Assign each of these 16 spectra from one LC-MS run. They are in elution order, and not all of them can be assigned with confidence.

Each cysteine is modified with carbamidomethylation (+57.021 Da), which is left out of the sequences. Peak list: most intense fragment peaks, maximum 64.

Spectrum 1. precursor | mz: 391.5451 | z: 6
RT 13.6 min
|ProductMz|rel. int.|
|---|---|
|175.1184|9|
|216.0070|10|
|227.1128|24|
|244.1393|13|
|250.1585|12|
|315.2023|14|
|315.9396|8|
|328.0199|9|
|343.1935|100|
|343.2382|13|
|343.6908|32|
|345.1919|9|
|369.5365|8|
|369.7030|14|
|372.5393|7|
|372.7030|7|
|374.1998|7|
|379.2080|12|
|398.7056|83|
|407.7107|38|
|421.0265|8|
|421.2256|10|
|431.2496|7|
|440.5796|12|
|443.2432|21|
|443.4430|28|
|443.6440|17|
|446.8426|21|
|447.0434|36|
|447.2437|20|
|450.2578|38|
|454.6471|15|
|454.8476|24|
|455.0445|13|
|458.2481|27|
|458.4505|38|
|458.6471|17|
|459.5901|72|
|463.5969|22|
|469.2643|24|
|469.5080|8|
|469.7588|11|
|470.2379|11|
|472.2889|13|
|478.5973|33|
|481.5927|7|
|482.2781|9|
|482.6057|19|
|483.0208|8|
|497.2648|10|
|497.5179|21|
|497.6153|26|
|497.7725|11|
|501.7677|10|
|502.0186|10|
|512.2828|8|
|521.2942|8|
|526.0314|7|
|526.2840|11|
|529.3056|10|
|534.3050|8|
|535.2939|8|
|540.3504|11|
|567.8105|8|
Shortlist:
  SRPETGRPRPK(+114.04)GPEGERPAR: very likely
Precursor mass error: +0.1 ppm
Cleavages seen: 9 of 19
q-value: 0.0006
Order not fixed by the main ion series: S1-R2, P3-E4, T5-P10, G15-E16, R17-A19
Annotation: y1 175.1184; y4 2+ 250.1585; y6 2+ 343.1935; y7 2+ 407.7107; b2 244.1393; b4 470.2379; b10 2+ 567.8105; b11 3+ 459.5901; b12 3+ 478.5973; y4-NH3 482.2781; y7-H2O 2+ 398.7056; b2-NH3 227.1128

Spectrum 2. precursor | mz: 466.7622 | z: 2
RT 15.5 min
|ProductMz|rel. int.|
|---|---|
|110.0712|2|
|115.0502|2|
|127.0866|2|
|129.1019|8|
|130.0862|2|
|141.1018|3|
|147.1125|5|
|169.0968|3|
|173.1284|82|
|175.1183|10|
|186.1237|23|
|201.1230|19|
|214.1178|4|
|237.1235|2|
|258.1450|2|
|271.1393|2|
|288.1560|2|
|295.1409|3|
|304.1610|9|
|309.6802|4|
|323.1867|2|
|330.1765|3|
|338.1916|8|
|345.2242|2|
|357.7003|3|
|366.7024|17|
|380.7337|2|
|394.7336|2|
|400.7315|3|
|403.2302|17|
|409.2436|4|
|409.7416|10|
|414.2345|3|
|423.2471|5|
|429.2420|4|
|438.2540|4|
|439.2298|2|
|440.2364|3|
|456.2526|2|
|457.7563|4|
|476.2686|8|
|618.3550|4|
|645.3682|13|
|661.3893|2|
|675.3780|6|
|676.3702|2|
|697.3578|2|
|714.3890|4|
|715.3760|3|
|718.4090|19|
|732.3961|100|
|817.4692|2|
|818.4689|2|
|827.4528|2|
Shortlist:
  SLSK(+114.04)VER: near certain
Precursor mass error: +1.2 ppm
Cleavages seen: 6 of 6
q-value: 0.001
Order not fixed by the main ion series: none
Annotation: y1 175.1183; y2 304.1610; y3 403.2302; y4 645.3682; y4 2+ 323.1867; y5 732.3961; y5 2+ 366.7024; y6 2+ 423.2471; b2 201.1230; b3 288.1560; y5-H2O 714.3890; y5-NH3 715.3760; y5-H2O 2+ 357.7003; y6-H2O 2+ 414.2345; a2 173.1284; parent-H2O 2+ 457.7563; internal SK(+114.04) 330.1765; internal SK(+114.04)V 429.2420

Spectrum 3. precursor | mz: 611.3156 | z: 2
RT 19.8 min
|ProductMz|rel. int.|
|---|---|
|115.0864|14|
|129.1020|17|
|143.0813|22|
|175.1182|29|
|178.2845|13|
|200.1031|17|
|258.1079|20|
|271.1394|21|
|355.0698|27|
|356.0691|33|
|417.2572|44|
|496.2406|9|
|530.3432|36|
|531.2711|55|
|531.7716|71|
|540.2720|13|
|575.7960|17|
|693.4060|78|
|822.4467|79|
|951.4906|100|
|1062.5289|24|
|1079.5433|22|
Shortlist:
  AAQEEYIK(+114.04)R: near certain
Precursor mass error: +1.4 ppm
Cleavages seen: 8 of 8
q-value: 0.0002
Order not fixed by the main ion series: none
Annotation: y1 175.1182; y2 417.2572; y3 530.3432; y4 693.4060; y5 822.4467; y6 951.4906; y7 1079.5433; y7 2+ 540.2720; y8 2+ 575.7960; b2 143.0813; b3 271.1394; y7-NH3 1062.5289; y7-H2O 2+ 531.2711; y7-NH3 2+ 531.7716; a2 115.0864; internal AQ 200.1031; internal QE 258.1079

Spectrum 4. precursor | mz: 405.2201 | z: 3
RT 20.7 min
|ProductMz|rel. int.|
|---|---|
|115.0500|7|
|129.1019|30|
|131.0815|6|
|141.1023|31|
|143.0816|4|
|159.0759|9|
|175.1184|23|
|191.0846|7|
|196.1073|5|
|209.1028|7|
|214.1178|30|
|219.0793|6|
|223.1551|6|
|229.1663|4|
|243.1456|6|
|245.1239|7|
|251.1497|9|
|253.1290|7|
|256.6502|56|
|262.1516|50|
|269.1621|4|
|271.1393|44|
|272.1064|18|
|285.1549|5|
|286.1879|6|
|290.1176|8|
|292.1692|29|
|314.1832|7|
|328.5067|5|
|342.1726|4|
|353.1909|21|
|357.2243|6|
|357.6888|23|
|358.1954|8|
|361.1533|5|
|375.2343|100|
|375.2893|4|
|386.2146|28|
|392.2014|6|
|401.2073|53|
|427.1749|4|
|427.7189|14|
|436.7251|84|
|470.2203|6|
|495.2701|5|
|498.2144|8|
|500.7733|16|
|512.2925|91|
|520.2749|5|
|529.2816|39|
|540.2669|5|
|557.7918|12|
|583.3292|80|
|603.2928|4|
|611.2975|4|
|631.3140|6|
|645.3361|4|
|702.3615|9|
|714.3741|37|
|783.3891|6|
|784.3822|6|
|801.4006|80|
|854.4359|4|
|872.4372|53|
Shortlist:
  VK(+114.04)ASMAHISR: near certain
Precursor mass error: -1.0 ppm
Cleavages seen: 9 of 9
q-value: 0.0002
Source protein: Obscurin (Obscn, A2AAJ9)
Residues: 8341-8350
Order not fixed by the main ion series: none
Annotation: y1 175.1184; y2 262.1516; y3 375.2343; y4 512.2925; y4 2+ 256.6502; y5 583.3292; y5 2+ 292.1692; y6 714.3741; y6 2+ 357.6888; y7 801.4006; y7 2+ 401.2073; y8 872.4372; y8 2+ 436.7251; y9 2+ 557.7918; b5 631.3140; b6 702.3615; b9 2+ 520.2749; y2-NH3 245.1239; y3-H2O 357.2243; y4-NH3 495.2701; y7-H2O 783.3891; y7-NH3 784.3822; y7-H2O 2+ 392.2014; y8-H2O 854.4359; y8-H2O 2+ 427.7189; internal AS-CO 131.0815; internal AS 159.0759; internal SM-CO 191.0846; internal AH 209.1028; internal SM 219.0793; internal HI-CO 223.1551; internal HI 251.1497; internal ASM-H2O 272.1064; internal K(+114.04)A-CO 286.1879; internal ASM 290.1176; internal K(+114.04)A 314.1832; internal ASMA 361.1533; internal SMAH 427.1749

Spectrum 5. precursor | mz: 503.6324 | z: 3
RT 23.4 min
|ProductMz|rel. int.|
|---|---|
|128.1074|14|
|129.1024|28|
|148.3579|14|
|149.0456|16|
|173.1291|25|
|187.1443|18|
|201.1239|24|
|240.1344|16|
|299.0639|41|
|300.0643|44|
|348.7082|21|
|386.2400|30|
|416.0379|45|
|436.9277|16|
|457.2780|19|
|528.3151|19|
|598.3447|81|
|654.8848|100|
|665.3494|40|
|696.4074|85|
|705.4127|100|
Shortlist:
  VTIK(+114.04)EKPAAAPAAK: likely
  VTIKEK(+114.04)PAAAPAAK: long shot
Source protein: Titin (Ttn, A2ASS6)
Residues: 9321-9334
Annotation under the best match: y4 386.2400; y5 457.2780; y6 528.3151; y8 696.4074; y8 2+ 348.7082; y11 2+ 598.3447; y12 2+ 654.8848; y12 3+ 436.9277; y13 2+ 705.4127; b2 201.1239; y1-H2O 129.1024; a2 173.1291; internal PAA 240.1344

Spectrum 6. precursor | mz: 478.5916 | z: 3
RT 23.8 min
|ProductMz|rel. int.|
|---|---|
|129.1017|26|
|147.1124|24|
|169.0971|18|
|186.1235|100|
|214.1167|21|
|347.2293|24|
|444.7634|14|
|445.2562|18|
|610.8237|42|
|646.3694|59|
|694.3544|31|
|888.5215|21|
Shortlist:
  NVSGSTK(+114.04)AEVTVK: very likely
Precursor mass error: +0.6 ppm
Cleavages seen: 5 of 12
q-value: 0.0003
Source protein: Titin (Ttn, A2ASS6)
Residues: 29824-29836
Order not fixed by the main ion series: N1-V2, S3-T6, A8-V10, T11-V12
Annotation: y1 147.1124; y3 347.2293; y6 646.3694; y7 888.5215; y7 2+ 444.7634; y11 2+ 610.8237; b2 214.1167; y1-H2O 129.1017; a2 186.1235

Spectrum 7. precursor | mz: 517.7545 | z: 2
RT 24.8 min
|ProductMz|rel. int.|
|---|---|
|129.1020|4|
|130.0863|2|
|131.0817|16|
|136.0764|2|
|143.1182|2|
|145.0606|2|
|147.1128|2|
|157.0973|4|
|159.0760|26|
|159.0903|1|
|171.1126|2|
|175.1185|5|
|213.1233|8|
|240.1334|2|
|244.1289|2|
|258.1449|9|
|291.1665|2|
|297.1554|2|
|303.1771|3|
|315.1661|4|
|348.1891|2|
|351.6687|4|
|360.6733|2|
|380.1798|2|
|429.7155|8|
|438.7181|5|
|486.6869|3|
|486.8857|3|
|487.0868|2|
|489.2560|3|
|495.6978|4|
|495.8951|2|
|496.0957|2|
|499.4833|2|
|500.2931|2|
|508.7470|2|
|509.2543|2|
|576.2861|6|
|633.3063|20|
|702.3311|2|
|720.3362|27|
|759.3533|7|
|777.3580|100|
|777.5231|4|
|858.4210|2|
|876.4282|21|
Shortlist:
  SAVGSGSWQR: near certain
Precursor mass error: +0.3 ppm
Cleavages seen: 8 of 9
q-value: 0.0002
Source protein: Myomesin 2 (Myom2, Q14BI5)
Residues: 549-558
Order not fixed by the main ion series: S1-A2
Annotation: y1 175.1185; y2 303.1771; y3 489.2560; y4 576.2861; y5 633.3063; y6 720.3362; y6 2+ 360.6733; y7 777.3580; y8 876.4282; y8 2+ 438.7181; b2 159.0760; b3 258.1449; b4 315.1661; y6-H2O 702.3311; y6-H2O 2+ 351.6687; y7-H2O 759.3533; y7-H2O 2+ 380.1798; y8-H2O 858.4210; y8-H2O 2+ 429.7155; b3-H2O 240.1334; b4-H2O 297.1554; a2 131.0817; parent-H2O 2+ 508.7470; internal VG-CO 129.1020; internal AV-CO 143.1182; internal GS 145.0606; internal VG 157.0973; internal AV 171.1126; internal VGS 244.1289; immonium W 159.0903

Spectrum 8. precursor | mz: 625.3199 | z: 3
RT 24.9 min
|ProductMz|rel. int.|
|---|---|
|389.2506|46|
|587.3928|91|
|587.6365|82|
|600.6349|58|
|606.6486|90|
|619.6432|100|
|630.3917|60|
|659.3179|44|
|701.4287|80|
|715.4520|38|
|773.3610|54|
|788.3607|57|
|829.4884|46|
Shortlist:
  CKQLEEEQQALQK(+114.04)K: very likely
Precursor mass error: +0.8 ppm
Cleavages seen: 6 of 13
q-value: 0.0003
Source protein: Tropomyosin beta chain (Tpm2, P58774)
Residues: 36-49
Order not fixed by the main ion series: C1-E5, E7-Q8, L11-Q12, K13-K14
Annotation: y2 389.2506; y4 630.3917; y5 701.4287; y6 829.4884; b5 659.3179; b6 788.3607; parent-NH3 3+ 619.6432

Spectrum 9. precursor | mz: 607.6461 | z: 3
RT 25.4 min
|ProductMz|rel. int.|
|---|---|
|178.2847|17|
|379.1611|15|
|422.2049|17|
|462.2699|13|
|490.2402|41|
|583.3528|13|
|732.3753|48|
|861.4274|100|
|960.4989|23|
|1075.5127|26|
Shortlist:
  KALAAAGYDVEK(+114.04)NNSR: very likely
Precursor mass error: -0.7 ppm
Cleavages seen: 5 of 15
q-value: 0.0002
Order not fixed by the main ion series: K1-G7, D9-V10, N13-R16
Annotation: y4 490.2402; y5 732.3753; y6 861.4274; y8 1075.5127; b7 583.3528; b10 960.4989; y6-H2O 2+ 422.2049

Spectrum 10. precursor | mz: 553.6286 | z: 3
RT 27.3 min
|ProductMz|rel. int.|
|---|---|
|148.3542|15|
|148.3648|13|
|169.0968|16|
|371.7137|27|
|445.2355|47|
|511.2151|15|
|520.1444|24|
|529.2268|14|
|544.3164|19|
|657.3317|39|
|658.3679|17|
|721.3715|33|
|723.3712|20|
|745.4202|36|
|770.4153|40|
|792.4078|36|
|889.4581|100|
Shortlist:
  VGK(+114.04)SGNIPAGTTVDTK: very likely
Precursor mass error: +0.3 ppm
Cleavages seen: 4 of 15
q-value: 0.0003
Source protein: Protein argonaute-2 (Ago2, Q8CJG0)
Residues: 725-740
Order not fixed by the main ion series: V1-N6, G10-K16
Annotation: y7 721.3715; y8 792.4078; y9 889.4581; y9 2+ 445.2355; b6 657.3317; b7 770.4153; internal PA 169.0968

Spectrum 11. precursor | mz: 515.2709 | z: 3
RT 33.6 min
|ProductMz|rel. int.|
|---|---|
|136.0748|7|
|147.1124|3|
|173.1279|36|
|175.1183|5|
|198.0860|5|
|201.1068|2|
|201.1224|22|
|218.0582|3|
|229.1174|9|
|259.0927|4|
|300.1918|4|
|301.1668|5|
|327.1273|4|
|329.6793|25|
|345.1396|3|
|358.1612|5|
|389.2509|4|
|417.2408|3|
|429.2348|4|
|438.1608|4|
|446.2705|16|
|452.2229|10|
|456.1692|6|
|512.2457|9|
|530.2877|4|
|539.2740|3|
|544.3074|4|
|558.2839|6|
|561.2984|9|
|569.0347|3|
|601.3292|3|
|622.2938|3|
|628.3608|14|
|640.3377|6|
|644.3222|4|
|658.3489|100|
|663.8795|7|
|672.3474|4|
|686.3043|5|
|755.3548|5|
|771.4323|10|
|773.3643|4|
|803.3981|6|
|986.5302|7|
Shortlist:
  SLVEESQLPDGK(+114.04)K: near certain
Precursor mass error: +1.2 ppm
Cleavages seen: 10 of 12
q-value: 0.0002
Source protein: Titin (Ttn, A2ASS6)
Residues: 1805-1817
Order not fixed by the main ion series: S1-L2, S6-Q7
Annotation: y1 147.1124; y2 389.2509; y3 446.2705; y4 561.2984; y5 658.3489; y5 2+ 329.6793; y6 771.4323; y8 986.5302; y11 2+ 672.3474; b2 201.1224; b3 300.1918; b4 429.2348; b5 558.2839; b7 773.3643; y5-H2O 640.3377; b7-H2O 755.3548; a2 173.1279; internal VE 229.1174; internal EE 259.0927; internal ESQ-H2O 327.1273; internal ESQ 345.1396; internal VEE 358.1612; internal PDGK(+114.04) 512.2457

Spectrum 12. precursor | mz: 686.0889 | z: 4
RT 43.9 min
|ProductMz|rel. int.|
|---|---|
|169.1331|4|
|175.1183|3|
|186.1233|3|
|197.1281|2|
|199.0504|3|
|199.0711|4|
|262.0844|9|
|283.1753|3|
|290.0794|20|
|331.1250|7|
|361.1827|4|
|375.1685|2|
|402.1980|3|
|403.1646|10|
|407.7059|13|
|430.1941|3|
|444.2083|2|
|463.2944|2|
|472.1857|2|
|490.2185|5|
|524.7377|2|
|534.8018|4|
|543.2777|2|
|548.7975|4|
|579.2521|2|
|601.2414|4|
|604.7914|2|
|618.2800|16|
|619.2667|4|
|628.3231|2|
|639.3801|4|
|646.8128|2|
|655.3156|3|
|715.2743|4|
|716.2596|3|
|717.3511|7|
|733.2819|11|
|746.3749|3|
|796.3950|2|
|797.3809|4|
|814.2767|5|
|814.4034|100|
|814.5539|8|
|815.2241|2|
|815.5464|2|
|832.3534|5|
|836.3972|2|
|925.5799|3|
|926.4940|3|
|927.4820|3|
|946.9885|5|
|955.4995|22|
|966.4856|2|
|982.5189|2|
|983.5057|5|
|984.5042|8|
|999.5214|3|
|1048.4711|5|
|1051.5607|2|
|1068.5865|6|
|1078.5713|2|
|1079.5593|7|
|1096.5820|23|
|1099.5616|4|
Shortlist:
  CEISENVPGKWTK(+114.04)NGLPVQEGER: likely
  CEISENVPGK(+114.04)WTKNGLPVQEGER: long shot
Source protein: Myosin-binding protein C, slow-type (Mybpc1, A0A571BEN1)
Residues: 441-463
Annotation under the best match: y1 175.1183; y3 361.1827; y4 490.2185; y5 618.2800; y6 717.3511; y7 814.4034; y7 2+ 407.7059; y8 927.4820; y9 984.5042; y13 3+ 543.2777; y16 2+ 955.4995; b2 290.0794; b3 403.1646; b6 733.2819; b7 832.3534; y7-H2O 796.3950; y7-NH3 797.3809; y9-H2O 966.4856; y16-NH3 2+ 946.9885; b4-H2O 472.1857; b6-H2O 715.2743; b6-NH3 716.2596; a2 262.0844; a3 375.1685; internal VP-CO 169.1331; internal GK 186.1233; internal VP 197.1281; internal PGK 283.1753; internal SEN 331.1250; internal SENV 430.1941; internal ISEN 444.2083

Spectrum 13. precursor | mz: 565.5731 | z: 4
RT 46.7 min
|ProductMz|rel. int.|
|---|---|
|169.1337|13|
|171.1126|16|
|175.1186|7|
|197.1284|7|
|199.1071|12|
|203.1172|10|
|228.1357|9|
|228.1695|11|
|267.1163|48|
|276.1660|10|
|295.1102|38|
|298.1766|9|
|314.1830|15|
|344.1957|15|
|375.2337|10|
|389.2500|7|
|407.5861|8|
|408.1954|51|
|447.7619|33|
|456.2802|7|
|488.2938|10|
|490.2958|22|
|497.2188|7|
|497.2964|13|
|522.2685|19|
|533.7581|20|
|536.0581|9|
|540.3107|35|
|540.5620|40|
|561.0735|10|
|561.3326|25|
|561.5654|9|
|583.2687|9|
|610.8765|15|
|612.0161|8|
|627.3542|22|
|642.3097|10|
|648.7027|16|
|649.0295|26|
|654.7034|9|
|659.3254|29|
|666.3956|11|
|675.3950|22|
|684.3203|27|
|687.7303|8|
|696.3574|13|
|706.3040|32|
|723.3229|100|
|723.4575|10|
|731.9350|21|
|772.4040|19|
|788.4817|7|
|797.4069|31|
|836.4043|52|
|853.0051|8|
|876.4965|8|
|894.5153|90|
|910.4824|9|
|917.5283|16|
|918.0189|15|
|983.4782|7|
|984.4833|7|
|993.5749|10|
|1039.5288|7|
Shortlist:
  TPVQEEIIEVKVPAVHTK(+114.04)K: very likely
Precursor mass error: -0.1 ppm
Cleavages seen: 15 of 18
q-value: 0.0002
Source protein: Titin (Ttn, A2ASS6)
Residues: 10107-10125
Order not fixed by the main ion series: P13-V15, K18-K19
Annotation: y2 389.2500; y3 490.2958; y4 627.3542; y4 2+ 314.1830; y7 894.5153; y7 2+ 447.7619; y8 993.5749; y8 2+ 497.2964; y9 2+ 561.3326; y10 2+ 610.8765; y10 3+ 407.5861; y11 2+ 675.3950; y12 2+ 731.9350; y12 3+ 488.2938; y13 2+ 788.4817; y14 2+ 853.0051; y15 2+ 917.5283; y15 3+ 612.0161; y16 3+ 654.7034; y17 3+ 687.7303; y18 4+ 540.3107; b2 199.1071; b3 298.1766; b6 684.3203; b7 797.4069; b8 910.4824; b9 1039.5288; y7-H2O 876.4965; y11-H2O 2+ 666.3956; a2 171.1126; parent-H2O 4+ 561.0735; internal PV-CO 169.1337; internal PV 197.1284; internal VQ 228.1357; internal VK 228.1695; internal EVKV 456.2802; internal PVQEE 583.2687; internal PVQEEI 696.3574; y18 4+ isotope 540.5620

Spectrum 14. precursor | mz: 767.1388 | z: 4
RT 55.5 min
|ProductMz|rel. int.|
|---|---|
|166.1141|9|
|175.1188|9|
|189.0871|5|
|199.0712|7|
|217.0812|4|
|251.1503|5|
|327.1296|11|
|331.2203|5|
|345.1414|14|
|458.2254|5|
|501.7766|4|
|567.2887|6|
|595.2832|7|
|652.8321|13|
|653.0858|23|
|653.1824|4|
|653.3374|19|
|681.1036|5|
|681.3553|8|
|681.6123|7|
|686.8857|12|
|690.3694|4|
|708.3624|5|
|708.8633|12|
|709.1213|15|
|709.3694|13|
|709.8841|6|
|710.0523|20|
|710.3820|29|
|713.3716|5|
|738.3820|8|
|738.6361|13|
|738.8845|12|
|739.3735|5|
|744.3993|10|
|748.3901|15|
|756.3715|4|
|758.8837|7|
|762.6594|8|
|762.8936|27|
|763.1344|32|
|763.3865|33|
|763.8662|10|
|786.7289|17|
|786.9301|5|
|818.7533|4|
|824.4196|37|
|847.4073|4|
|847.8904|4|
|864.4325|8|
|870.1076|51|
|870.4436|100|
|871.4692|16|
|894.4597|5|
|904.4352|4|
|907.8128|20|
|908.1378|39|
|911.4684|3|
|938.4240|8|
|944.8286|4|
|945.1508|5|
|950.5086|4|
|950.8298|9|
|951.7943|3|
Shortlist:
  DTQLHLDDALRGQDDLKEQLAMVERR: near certain
Precursor mass error: -3.2 ppm
Cleavages seen: 15 of 25
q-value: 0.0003
Source protein: Myosin-4 (Myh4, Q5SX39)
Residues: 1656-1681
Order not fixed by the main ion series: A9-R11, G12-D14, L16-E18, Q19-A21, M22-E24
Annotation: y1 175.1188; y2 331.2203; y2 2+ 166.1141; y5 690.3694; y8 2+ 501.7766; y11 2+ 686.8857; y12 2+ 744.3993; y15 2+ 894.4597; y18 3+ 710.0523; y19 3+ 748.3901; y20 3+ 786.7289; y21 3+ 824.4196; y22 3+ 870.1076; y23 3+ 907.8128; y23 4+ 681.1036; y24 3+ 950.5086; y25 4+ 738.3820; b2 217.0812; b3 345.1414; b4 458.2254; b5 595.2832; b6 708.3624; b8 938.4240; b15 2+ 847.4073; b2-H2O 199.0712; b3-H2O 327.1296; a2 189.0871; a5 567.2887; parent-NH3 4+ 762.8936; y23 4+ isotope 681.3553; y23 4+ 2nd isotope 681.6123; y18 3+ isotope 710.3820; y25 4+ isotope 738.6361; y25 4+ 2nd isotope 738.8845; y22 3+ isotope 870.4436

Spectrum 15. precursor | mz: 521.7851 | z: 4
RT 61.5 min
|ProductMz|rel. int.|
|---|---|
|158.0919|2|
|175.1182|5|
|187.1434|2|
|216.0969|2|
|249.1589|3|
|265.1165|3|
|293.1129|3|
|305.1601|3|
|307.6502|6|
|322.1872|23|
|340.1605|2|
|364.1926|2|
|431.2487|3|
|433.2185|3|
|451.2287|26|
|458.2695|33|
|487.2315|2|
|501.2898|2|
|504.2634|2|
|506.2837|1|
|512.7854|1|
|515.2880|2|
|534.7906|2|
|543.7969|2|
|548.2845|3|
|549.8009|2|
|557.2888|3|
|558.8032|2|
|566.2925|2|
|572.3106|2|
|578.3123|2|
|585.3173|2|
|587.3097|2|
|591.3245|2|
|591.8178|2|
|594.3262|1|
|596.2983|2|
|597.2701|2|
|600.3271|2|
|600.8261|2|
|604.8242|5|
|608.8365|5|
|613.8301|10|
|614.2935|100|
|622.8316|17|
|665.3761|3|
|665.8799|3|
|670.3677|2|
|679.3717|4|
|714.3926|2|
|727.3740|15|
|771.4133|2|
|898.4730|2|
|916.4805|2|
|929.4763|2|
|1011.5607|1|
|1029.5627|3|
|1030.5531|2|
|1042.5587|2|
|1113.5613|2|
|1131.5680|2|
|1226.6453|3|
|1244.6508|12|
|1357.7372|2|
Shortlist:
  TTHFKVTTISAGLIYEFR: near certain
Precursor mass error: +0.5 ppm
Cleavages seen: 13 of 17
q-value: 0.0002
Source protein: Titin (Ttn, A2ASS6)
Residues: 28515-28532
Order not fixed by the main ion series: T1-H3, K5-V6
Annotation: y1 175.1182; y2 322.1872; y3 451.2287; y4 614.2935; y4 2+ 307.6502; y5 727.3740; y5 2+ 364.1926; b3 340.1605; b4 487.2315; b6 714.3926; b8 916.4805; b9 1029.5627; b9 2+ 515.2880; b10 2+ 558.8032; b11 2+ 594.3262; b12 1244.6508; b12 2+ 622.8316; b13 1357.7372; b13 2+ 679.3717; y1-NH3 158.0919; y2-NH3 305.1601; y3-H2O 433.2185; y4-NH3 597.2701; b8-H2O 898.4730; b9-H2O 1011.5607; b9-H2O 2+ 506.2837; b10-H2O 2+ 549.8009; b11-H2O 2+ 585.3173; b12-H2O 1226.6453; b12-H2O 2+ 613.8301; b13-H2O 2+ 670.3677; parent 2+ 1042.5587; internal SAG 216.0969; internal YE-CO 265.1165; internal YE 293.1129

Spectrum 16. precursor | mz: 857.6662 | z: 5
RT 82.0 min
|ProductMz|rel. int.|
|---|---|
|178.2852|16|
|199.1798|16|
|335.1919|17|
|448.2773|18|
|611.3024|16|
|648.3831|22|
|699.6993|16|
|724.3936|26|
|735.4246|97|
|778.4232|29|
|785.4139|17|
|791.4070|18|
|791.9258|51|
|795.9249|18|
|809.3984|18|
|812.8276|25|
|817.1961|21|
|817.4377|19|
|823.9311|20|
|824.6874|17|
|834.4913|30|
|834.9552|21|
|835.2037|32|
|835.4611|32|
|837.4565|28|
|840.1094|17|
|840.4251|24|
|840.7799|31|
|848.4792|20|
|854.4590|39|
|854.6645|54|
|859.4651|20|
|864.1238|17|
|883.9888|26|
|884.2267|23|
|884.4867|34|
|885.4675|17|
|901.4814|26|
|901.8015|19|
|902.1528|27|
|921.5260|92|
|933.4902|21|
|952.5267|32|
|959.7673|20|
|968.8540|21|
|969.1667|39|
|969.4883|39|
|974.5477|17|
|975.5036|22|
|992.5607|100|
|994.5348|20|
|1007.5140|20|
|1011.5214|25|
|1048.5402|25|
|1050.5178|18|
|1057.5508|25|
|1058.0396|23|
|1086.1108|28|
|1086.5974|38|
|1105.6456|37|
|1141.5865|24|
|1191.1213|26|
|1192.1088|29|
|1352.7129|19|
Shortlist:
  LLSHCLLVTLASHHPADFTPAVHASLDKFLASVSTVLTSK: toss-up
  LLSHCLLVTLASHHPADFTPAVHASLDKFIASVSTVLTSK: toss-up
Annotation under the best match: y3 335.1919; y4 448.2773; y6 648.3831; y7 735.4246; y8 834.4913; y9 921.5260; y10 992.5607; y11 1105.6456; y16 2+ 848.4792; y17 2+ 883.9888; y18 2+ 952.5267; y21 2+ 1086.1108; y26 3+ 901.4814; b5 611.3024; b6 724.3936; b7 837.4565; b14 2+ 791.9258; b17 2+ 933.4902; b19 2+ 1057.5508; b21 2+ 1141.5865; b22 2+ 1191.1213; b23 3+ 840.1094; b28 3+ 1011.5214; y10-H2O 974.5477; b19-H2O 2+ 1048.5402; a2 199.1798; y17 2+ isotope 884.4867

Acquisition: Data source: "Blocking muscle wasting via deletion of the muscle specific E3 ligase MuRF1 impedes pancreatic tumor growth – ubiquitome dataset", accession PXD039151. Sample: Mus musculus. Sample conditions: material: tibialis anterior muscle (pooled); extract: diGly (K-ε-GG) ubiquitin remnant peptide enrichment. Digest: trypsin. Fragmentation: HCD; instrument: Orbitrap Fusion Lumos.